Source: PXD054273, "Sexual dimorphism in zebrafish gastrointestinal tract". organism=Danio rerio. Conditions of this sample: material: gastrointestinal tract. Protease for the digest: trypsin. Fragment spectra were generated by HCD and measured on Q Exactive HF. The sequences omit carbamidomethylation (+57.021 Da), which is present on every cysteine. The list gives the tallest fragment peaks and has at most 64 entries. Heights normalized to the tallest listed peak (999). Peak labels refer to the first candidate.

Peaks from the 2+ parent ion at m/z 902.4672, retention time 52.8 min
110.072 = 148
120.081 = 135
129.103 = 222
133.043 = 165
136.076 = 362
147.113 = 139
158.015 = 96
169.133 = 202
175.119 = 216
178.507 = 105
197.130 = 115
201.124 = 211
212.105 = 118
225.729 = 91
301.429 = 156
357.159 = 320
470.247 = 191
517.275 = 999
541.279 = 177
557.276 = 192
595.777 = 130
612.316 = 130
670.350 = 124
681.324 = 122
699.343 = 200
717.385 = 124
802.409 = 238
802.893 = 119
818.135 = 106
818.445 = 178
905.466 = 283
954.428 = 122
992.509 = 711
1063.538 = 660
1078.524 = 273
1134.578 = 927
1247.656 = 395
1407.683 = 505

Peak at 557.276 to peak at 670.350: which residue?
The two peaks differ by 113.074; this matches leucine or isoleucine (L/I), residue mass 113.084.

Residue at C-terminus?
Arginine (R)

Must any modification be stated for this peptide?
No reportable modification.

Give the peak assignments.
175.119: y1 +R
517.275: y5
717.385: y7 +SI
818.445: y8 +T
905.466: y9 +S
992.509: y10 +S
1063.538: y11 +A
1134.578: y12 +A
1247.656: y13 +L
1407.683: y14 +C
802.409: y16^2 +PV
201.124: b2 +IS
557.276: b5 +PVC
670.350: b6 +L
169.133: internal PV-28
197.130: internal PV
357.159: internal PVC
470.247: internal PVCL
541.279: internal PVCLA
612.316: internal PVCLAA
133.043: imm. C(cam)

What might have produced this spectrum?
ISPVCLAASSTSIPSGTR (99%)

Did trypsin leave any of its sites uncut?
The peptide contains none.

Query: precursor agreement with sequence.
Theory gives m/z 902.4671; the error is then +0.1 ppm.

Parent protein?
chymotrypsin (ctrl, Q66HW9), residues 135 to 152.